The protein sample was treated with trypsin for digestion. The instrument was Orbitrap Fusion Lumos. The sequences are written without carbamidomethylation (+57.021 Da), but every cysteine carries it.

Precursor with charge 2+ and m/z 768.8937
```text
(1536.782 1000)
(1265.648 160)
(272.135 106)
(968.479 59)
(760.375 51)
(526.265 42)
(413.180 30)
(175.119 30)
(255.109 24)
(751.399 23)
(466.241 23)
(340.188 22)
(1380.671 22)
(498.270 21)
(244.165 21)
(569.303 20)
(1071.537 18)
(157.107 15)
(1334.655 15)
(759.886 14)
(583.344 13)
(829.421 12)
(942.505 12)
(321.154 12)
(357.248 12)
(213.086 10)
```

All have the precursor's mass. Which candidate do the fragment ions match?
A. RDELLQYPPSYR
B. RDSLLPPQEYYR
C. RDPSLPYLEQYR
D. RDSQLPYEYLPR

Which one? C, RDPSLPYLEQYR. Matched b and y ions by option: 4 for A, 4 for B, 10 for C and 4 for D.

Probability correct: 99%
What each peak is:
- y1, 175.12
- y3, 466.24
- y7, 968.48
- y10, 1265.65
- y11, 1380.67
- b2, 272.14
- b5, 569.30
- b7, 829.42
- b8, 942.51
- b9, 1071.54
- y1-H2O, 157.11
- y2-NH3, 321.15
- b2-NH3, 255.11
- precursor-H2O^2, 759.89
- precursor-NH3^2, 760.38
- precursor, 1536.78